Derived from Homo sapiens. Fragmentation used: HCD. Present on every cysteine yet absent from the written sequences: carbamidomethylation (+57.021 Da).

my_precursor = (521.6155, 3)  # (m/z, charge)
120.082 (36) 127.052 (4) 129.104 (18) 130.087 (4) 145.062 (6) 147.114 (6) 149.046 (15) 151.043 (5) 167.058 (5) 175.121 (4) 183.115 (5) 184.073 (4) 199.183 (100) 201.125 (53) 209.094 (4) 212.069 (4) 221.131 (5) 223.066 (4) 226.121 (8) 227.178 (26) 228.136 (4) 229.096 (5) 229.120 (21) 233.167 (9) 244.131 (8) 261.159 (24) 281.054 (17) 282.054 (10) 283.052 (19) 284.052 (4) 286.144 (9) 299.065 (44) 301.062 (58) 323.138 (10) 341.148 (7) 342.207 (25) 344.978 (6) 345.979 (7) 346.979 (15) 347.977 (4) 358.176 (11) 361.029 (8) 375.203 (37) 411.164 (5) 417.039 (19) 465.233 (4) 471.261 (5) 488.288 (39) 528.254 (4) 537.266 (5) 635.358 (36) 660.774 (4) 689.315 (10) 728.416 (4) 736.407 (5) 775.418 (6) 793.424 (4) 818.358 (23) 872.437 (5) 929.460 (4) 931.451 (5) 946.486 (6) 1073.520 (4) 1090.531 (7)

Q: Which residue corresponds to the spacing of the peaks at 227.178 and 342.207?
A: Gap 115.029: aspartate (D), residue mass 115.027.

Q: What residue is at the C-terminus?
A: K, that is, lysine.

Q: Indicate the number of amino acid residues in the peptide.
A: Peptide length = 15 residues.

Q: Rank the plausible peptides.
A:
  IIDLGSGNGTFLNNK (0.99)

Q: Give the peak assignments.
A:
120.082	immonium F
127.052	int. GS-H2O
129.104	y1-H2O
130.087	y1-NH3
145.062	int. GS
147.114	y1
199.183	a2
201.125	int. ID-CO
227.178	b2
228.136	int. LN
229.096	int. NN
229.120	int. ID
244.131	y2-NH3
261.159	y2
286.144	int. DLG
342.207	b3
358.176	y3-NH3
375.203	y3
471.261	y4-NH3
488.288	y4
635.358	y5
736.407	y6
775.418	y7-H2O
793.424	y7
946.486	y9-H2O
1090.531	y11-H2O

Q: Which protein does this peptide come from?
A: Smad nuclear-interacting protein 1 (SNIP1, Q8TAD8), residues 328 to 342.

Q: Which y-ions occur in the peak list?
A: y1, y2, y3, y4, y5, y6 and y7.

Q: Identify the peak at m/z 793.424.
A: The peak at m/z 793.424 is assigned to y7, which represents the last 7 residues (GTFLNNK), charge 1+.

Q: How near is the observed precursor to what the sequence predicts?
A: That is an error of +9.4 ppm, since the calculated m/z is 521.6106.